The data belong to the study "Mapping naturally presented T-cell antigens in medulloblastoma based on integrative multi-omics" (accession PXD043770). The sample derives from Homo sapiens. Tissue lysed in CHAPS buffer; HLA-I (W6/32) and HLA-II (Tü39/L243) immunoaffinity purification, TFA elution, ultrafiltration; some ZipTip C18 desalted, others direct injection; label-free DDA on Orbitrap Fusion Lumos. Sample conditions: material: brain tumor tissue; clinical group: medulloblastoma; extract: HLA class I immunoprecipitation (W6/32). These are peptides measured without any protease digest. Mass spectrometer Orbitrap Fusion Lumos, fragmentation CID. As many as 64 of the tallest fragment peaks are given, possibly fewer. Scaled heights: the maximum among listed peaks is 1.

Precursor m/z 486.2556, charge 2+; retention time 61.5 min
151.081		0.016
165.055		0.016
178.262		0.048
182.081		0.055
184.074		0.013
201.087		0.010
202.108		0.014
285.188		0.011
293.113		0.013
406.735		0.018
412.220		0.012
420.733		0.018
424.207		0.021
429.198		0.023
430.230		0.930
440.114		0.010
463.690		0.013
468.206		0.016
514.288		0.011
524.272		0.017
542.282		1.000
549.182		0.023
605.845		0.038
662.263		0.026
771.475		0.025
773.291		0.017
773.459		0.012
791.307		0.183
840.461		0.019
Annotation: 201.087 = b2; 412.220 = y4-H2O; 429.198 = b4; 430.230 = y4; 514.288 = a5; 524.272 = b5-H2O; 542.282 = b5
Call: AELDIPQSV (90%)
Cleavages seen: 3 of 8; Source protein: Putative lipid scramblase CLPTM1 (CLPTM1, O96005); Position in protein: 150-158; Organism: Homo sapiens; Observed mass: 970.497 Da; Order taken from the database: A1-E2, L3-D4, P6-V9